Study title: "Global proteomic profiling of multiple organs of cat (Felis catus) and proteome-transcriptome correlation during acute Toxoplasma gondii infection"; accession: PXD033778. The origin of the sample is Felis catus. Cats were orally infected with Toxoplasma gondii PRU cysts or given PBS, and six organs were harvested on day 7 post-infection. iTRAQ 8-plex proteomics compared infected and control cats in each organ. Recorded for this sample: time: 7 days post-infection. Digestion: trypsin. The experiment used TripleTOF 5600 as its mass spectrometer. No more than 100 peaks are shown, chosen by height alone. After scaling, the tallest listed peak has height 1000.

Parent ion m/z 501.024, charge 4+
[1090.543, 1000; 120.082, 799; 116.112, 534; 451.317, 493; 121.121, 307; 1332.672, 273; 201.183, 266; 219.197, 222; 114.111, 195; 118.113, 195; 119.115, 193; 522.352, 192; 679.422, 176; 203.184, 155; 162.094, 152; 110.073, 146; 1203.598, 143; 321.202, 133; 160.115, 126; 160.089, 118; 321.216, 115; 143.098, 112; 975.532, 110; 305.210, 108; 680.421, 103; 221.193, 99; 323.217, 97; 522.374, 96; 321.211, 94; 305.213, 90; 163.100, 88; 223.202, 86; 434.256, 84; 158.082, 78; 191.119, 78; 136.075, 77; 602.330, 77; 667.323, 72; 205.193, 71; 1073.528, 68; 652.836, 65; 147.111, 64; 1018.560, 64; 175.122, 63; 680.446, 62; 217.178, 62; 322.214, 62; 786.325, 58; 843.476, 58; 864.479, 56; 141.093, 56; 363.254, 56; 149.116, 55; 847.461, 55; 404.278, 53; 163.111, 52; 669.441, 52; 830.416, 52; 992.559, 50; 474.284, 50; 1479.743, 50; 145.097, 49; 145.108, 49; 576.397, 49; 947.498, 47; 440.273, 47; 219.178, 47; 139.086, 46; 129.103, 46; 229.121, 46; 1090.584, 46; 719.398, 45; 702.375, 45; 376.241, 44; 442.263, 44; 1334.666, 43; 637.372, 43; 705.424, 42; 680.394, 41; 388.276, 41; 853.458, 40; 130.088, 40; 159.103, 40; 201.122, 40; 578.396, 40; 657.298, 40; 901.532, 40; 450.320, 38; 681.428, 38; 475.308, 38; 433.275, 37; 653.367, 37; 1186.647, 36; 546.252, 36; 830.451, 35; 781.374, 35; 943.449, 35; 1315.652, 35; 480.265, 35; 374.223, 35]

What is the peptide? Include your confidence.
[iTRAQ8plex]-EREQQDLEFAK[iTRAQ8plex]
Est. probability: 99%

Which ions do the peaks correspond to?
451.317 is y1; 522.352 is y2; 434.256 is b1; 719.398 is b3; 847.461 is b4; 975.532 is b5; 1090.543 is b6; 602.330 is b7^2+; 1332.672 is b8; 1479.743 is b9; 702.375 is b3-17; 830.416 is b4-17; 1073.528 is b6-17; 1315.652 is b8-17; 305.213 is cleaved tag; 114.111 is reporter ion; 116.112 is reporter ion; 118.113 is reporter ion; 119.115 is reporter ion; 121.121 is reporter ion

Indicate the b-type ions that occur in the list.
b1, b3, b4, b5, b6, b7, b8 and b9.

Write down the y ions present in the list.
y1 and y2.

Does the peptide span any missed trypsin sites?
Number missed: 1, directly after R2.